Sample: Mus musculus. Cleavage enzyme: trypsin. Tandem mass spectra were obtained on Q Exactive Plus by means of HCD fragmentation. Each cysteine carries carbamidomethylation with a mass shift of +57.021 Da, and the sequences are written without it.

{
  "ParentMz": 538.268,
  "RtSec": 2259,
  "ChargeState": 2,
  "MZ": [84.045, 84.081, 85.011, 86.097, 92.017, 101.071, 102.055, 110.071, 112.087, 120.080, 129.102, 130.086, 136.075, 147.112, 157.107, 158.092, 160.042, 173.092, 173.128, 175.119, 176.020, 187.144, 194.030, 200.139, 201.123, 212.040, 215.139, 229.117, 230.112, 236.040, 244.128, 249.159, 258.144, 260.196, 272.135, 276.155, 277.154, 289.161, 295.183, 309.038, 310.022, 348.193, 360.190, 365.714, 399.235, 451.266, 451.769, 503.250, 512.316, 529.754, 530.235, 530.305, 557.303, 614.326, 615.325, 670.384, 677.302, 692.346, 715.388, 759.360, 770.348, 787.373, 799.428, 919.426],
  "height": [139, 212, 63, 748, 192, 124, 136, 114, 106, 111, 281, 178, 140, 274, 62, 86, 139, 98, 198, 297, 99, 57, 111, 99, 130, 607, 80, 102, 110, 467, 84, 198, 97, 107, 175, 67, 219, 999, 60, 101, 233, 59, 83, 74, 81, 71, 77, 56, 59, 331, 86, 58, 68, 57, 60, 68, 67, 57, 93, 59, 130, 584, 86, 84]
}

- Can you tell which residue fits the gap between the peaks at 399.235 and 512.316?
  The separation is 113.081, consistent with leucine or isoleucine (L/I) at residue mass 113.084.

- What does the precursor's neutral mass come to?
  Result 1074.521 Da; calc: (m/z − 1.00728) × 2.

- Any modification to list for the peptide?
  No modifications to list.

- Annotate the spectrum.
  175.119	y1+
289.161	y2+
677.302	y5+
919.426	y7+
399.235	b3+
512.316	b4+
787.373	b6+
157.107	y1-H2O+
158.092	y1-NH3+
272.135	y2-NH3+
770.348	b6-NH3+
529.754	parent-NH3++
84.045	imm(E-H2O)
86.097	imm(L/I)
102.055	imm(E)
112.087	imm(R-NH3)

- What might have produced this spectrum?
  1) RLELCDNR | 98%